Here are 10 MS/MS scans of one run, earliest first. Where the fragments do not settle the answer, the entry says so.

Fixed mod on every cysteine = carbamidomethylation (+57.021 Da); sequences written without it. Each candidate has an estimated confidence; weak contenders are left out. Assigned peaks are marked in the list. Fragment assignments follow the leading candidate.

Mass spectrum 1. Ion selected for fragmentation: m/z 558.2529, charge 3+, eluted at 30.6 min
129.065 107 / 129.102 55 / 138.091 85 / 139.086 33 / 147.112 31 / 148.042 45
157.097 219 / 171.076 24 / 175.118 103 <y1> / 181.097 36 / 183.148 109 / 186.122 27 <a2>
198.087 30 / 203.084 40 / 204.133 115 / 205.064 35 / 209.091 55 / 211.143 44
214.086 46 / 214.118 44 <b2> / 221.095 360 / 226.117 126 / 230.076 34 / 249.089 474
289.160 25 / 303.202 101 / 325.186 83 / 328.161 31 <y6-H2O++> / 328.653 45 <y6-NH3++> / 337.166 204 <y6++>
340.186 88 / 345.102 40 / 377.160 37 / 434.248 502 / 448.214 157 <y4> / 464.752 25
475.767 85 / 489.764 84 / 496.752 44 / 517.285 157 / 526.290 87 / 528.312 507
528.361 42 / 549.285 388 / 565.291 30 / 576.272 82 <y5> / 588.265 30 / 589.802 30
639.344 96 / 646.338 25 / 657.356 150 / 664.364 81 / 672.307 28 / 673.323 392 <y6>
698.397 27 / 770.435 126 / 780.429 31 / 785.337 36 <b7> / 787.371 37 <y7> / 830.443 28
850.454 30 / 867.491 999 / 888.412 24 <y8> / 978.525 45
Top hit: VNDNDLNTNPQGTDR [99%]
Bonds covered: 7 of 14
Taxon: Nitrososphaera viennensis

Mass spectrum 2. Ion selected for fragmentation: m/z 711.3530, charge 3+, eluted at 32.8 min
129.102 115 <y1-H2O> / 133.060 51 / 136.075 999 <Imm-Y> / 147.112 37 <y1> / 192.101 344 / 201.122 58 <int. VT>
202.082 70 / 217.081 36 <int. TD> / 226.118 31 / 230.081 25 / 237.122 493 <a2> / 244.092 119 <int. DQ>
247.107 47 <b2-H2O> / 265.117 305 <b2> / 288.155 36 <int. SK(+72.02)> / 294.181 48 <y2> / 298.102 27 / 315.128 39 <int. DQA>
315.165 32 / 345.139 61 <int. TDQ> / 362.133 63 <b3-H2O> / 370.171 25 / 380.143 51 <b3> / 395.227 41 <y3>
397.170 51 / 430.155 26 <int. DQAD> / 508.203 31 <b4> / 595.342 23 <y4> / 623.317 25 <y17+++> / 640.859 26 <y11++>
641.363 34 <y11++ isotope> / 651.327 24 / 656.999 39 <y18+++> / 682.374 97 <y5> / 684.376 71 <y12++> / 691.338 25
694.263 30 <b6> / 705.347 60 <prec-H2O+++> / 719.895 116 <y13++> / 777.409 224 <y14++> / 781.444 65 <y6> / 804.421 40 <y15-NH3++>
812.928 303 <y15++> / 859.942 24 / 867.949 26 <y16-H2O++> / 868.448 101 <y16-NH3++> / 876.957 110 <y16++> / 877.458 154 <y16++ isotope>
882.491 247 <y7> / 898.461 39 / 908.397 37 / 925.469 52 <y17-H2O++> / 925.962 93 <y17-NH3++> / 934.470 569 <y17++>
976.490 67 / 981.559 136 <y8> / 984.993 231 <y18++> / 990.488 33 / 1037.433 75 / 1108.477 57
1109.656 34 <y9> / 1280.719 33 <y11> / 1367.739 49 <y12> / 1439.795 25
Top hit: YTDQADASGNKVTVSK(+72.02)TFK [75%] or something unlisted [25%]

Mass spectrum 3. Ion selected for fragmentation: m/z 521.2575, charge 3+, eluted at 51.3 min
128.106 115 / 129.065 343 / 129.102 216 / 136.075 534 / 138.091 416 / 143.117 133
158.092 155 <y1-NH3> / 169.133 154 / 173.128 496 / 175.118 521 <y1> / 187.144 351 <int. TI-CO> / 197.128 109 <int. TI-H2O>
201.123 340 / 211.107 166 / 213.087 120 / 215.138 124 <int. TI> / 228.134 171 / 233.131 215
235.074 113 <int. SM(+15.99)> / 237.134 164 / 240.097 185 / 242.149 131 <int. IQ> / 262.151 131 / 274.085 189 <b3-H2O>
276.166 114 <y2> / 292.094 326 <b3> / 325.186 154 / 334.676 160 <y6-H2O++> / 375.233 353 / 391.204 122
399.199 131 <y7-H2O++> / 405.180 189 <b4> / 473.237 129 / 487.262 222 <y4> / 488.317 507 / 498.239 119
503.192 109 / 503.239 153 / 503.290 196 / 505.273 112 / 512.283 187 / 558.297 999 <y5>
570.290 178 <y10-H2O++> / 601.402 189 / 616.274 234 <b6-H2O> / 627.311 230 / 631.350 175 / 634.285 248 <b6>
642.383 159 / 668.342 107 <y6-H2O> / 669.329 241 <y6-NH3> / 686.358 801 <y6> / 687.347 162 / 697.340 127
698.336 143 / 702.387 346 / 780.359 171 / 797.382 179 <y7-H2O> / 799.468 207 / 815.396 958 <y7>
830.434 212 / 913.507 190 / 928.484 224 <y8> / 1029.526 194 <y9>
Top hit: GSM(+15.99)IQTIEQAT(-18.01)QTR [80%] or something unlisted [20%]

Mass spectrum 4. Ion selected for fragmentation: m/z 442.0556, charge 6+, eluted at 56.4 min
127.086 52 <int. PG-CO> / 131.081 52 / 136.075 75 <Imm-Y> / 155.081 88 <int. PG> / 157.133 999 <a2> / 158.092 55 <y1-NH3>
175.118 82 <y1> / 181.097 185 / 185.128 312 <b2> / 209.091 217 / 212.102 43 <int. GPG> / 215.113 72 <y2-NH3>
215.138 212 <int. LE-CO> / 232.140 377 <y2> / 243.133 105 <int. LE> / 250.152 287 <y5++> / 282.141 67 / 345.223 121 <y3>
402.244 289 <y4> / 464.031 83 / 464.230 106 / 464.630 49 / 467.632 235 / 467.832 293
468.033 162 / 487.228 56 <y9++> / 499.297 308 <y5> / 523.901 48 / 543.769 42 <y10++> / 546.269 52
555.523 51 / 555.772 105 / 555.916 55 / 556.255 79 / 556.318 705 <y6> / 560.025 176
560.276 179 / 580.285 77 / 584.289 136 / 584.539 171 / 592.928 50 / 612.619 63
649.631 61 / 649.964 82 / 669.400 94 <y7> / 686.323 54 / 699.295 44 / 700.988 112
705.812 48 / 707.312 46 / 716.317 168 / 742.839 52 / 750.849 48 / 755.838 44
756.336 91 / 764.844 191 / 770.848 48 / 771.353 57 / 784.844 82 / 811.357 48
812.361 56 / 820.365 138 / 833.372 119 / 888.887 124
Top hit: ALEPGTYHVHTQLNIEHIGPGLGR + a calcium ion in place of two protons (+37.947 Da) (site open) [40%] or something unlisted [60%]

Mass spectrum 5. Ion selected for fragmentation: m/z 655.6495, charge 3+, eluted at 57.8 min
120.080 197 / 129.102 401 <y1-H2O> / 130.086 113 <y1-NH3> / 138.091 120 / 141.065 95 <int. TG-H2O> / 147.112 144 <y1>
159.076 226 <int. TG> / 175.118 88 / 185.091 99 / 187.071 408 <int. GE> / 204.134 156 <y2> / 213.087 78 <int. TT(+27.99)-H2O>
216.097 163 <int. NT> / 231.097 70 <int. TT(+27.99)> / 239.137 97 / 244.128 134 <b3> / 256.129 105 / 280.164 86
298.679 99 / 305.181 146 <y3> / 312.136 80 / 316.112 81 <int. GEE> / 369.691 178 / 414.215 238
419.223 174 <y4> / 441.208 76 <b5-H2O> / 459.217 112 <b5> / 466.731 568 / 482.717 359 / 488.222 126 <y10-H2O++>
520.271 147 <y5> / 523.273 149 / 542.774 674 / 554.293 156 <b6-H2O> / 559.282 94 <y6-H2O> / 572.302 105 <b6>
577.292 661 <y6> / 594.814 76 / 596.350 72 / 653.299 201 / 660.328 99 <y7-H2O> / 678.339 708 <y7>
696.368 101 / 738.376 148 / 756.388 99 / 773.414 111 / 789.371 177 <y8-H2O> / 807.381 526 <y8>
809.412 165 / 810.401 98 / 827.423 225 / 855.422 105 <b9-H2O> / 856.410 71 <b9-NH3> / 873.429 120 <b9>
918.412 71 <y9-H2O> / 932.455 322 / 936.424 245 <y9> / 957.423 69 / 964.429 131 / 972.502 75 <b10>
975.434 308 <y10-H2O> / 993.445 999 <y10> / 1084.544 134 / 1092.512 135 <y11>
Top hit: SGVNTLTT(+27.99)AVGEETGTNTGK [40%] or SGVNTLT(+27.99)TAVGEETGTNTGK [40%] or something unlisted [20%]
Localization is not certain.

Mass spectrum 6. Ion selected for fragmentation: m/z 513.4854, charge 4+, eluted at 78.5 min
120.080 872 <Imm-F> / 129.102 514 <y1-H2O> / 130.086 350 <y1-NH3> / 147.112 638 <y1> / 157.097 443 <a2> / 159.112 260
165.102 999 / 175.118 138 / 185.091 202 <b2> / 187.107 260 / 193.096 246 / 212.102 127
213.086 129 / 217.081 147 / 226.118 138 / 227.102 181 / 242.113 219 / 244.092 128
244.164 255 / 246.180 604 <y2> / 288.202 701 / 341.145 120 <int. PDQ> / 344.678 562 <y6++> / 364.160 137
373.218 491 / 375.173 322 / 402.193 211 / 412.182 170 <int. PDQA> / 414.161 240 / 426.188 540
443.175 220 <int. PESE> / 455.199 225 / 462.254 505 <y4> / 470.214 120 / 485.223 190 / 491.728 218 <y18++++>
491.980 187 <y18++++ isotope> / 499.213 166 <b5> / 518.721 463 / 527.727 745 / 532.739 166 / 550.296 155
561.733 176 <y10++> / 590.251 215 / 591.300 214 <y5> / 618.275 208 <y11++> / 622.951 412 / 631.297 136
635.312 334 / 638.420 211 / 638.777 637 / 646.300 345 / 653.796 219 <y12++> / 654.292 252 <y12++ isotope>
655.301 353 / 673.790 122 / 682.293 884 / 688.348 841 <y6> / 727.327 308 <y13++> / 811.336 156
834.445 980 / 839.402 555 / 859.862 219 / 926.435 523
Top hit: SPDQAVFALSPPDPESEVK plus a calcium ion in place of two protons (+37.947 Da), site not determined [90%]
Taxon: Nitrososphaera viennensis

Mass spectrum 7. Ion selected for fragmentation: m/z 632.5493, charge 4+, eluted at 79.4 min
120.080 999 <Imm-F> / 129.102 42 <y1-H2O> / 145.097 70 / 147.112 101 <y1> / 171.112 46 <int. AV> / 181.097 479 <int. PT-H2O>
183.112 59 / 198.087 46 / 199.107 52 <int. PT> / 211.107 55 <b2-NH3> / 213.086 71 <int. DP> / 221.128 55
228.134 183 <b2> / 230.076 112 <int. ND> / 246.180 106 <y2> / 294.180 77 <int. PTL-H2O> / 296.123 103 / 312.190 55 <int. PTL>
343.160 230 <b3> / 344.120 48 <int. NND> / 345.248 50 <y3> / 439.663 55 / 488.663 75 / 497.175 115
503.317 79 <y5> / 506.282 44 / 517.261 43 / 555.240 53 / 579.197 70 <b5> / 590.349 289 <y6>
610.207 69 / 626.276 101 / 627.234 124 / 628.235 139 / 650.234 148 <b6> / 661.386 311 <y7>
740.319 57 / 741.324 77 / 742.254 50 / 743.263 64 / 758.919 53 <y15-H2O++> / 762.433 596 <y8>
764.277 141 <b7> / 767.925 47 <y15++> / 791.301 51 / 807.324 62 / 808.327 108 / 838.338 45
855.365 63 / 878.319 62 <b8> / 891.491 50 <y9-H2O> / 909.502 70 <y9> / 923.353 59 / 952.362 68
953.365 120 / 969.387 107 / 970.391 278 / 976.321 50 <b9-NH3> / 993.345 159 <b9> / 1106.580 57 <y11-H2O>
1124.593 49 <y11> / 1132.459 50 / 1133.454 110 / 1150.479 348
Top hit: INDPDANNDPTLVNTFTASSAVVK plus an aluminium ion in place of three protons (+23.958 Da), site not determined [90%]
Taxon: Nitrososphaera viennensis

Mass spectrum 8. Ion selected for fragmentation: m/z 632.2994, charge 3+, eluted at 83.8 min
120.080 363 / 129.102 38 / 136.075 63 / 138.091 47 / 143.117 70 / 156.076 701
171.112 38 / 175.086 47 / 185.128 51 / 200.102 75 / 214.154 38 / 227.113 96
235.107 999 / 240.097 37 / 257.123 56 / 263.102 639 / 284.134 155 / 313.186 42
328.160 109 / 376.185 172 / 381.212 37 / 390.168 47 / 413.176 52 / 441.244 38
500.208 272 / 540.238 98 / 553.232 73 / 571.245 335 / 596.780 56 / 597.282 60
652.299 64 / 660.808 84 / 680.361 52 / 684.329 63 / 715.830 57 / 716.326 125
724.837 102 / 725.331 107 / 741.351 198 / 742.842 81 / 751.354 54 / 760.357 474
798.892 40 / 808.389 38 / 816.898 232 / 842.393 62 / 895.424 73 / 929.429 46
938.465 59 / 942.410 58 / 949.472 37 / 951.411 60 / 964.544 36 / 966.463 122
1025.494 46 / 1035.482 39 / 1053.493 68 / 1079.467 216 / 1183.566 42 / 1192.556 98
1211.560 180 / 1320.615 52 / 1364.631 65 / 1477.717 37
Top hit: no peptide assigned

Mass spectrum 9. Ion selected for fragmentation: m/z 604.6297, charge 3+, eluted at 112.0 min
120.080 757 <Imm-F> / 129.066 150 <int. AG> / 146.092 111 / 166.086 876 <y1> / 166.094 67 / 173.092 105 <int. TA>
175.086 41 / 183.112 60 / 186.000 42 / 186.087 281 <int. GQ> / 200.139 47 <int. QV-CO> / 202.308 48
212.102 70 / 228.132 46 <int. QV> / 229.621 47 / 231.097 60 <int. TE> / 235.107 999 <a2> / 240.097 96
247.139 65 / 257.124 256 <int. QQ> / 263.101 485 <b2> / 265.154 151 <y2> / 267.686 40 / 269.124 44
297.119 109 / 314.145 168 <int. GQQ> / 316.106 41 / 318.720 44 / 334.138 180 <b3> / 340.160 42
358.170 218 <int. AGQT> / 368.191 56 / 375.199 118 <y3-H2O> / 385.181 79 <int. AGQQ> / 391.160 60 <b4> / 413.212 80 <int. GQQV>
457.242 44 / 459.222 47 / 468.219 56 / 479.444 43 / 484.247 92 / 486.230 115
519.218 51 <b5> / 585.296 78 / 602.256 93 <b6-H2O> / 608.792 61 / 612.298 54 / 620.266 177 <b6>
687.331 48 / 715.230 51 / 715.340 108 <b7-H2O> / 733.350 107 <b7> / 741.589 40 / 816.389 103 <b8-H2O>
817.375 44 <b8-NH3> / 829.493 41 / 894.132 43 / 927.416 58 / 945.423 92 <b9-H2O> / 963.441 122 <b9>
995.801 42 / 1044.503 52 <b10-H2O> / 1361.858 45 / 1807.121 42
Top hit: DFAGQTLTEVTAGQQVF [99%]
Bonds covered: 9 of 16
Taxon: Nitrososphaera viennensis

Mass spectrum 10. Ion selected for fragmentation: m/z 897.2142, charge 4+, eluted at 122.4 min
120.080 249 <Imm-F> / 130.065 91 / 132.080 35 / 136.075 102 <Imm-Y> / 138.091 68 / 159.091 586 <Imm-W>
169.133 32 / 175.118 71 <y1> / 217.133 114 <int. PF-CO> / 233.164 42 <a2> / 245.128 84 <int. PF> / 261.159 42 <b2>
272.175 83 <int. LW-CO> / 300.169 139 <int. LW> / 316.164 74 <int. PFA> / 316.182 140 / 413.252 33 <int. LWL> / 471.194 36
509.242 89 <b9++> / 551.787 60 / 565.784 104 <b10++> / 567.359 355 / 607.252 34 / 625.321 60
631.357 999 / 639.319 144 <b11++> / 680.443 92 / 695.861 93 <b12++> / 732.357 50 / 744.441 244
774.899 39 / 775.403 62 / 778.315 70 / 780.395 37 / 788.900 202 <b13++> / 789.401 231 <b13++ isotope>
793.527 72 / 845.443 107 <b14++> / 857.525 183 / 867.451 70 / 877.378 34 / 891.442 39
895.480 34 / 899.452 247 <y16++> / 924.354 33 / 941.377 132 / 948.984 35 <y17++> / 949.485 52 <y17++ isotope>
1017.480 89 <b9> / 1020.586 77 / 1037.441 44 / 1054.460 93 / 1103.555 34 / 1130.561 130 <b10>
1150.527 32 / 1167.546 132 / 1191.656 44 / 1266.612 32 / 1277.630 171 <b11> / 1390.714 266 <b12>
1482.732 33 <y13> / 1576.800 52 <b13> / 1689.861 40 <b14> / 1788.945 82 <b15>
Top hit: IFTVHGTNM(+15.99)LFLWLVPFASGM(+31.99)GNYLIPIMVR [20%] or IFTVHGTNM(+15.99)LFLWLVPFASGMGNYLIPIM(+31.99)VR [15%] or something unlisted [65%]
Localization is not certain.

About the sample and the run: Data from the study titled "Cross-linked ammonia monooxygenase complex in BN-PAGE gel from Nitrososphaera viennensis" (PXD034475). Material from Nitrososphaera viennensis EN76 was analysed. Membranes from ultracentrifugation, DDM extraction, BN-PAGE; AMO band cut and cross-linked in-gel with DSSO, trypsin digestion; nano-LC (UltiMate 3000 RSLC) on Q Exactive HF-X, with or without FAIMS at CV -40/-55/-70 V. Sample details: strain: EN76; material: membrane protein complex (ammonia monooxygenase band); treatment: DSSO cross-linking; medium: freshwater medium with ammonium chloride and pyruvate, continuous culture; extract: DDM membrane extract, BN-PAGE band 7. The sample was digested using trypsin. The fragmentation method was HCD.